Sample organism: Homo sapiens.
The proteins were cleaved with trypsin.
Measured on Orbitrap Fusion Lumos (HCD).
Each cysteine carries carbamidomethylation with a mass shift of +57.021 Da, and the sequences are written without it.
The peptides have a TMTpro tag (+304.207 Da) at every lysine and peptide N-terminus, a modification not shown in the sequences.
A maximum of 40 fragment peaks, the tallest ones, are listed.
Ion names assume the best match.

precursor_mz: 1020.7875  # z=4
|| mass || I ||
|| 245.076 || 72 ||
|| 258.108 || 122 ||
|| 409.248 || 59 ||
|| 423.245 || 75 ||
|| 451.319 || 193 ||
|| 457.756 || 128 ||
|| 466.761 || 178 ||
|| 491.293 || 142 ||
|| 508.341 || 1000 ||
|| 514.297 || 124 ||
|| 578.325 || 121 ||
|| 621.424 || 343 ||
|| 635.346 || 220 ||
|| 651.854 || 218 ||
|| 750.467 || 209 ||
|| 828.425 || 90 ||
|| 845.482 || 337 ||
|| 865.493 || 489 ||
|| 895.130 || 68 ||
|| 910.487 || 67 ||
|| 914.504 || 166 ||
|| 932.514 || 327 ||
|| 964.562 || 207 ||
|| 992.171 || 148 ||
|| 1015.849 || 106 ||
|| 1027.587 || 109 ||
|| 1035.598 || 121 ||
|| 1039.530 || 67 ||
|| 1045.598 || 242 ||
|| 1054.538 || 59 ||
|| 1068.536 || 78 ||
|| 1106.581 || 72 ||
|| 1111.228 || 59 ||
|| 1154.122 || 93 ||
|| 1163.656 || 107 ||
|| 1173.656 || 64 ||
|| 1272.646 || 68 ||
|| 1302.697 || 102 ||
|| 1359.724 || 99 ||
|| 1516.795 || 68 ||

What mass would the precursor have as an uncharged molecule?
Multiplying (m/z − 1.00728) by 4 gives a neutral mass of 4079.121 Da.

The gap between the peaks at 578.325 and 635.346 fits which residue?
It works out to 57.021, which fits glycine (G) (residue mass 57.021).

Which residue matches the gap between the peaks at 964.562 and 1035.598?
Gap of 71.036 observed, consistent with residue mass 71.037 for alanine (A).

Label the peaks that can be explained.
{"451.319": "y1 +K", "508.341": "y2 +G", "621.424": "y3 +L", "750.467": "y4 +E", "865.493": "y5 +D", "964.562": "y6 +V", "1035.598": "y7 +A", "1163.656": "y9 +GA", "1154.122": "y19^2", "491.293": "b1 +W", "578.325": "b2 +S", "635.346": "b3 +G", "845.482": "b5 +PL", "932.514": "b6 +S", "1045.598": "b7 +L", "1173.656": "b8 +Q", "1302.697": "b9 +E", "1516.795": "b11 +VD", "1068.536": "b16^2", "828.425": "b19^3 +PLH", "895.130": "b21^3 +VT", "992.171": "b24^3 +YAG", "1015.849": "b25^3 +A", "1039.530": "b26^3 +A", "914.504": "b6-H2O", "1027.587": "b7-H2O", "245.076": "int. DE", "258.108": "int. QE"}

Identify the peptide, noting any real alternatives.
WSGPLSLQEVDEQPQHPLHVTYAGAAVDELGK
Conf.: very high, 99%

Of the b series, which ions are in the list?
b1, b2, b3, b5, b6, b7, b8, b9, b11, b16, b19, b21, b24, b25 and b26.

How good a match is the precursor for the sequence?
Since the calculated m/z is 1020.7885, the error works out to -1.0 ppm.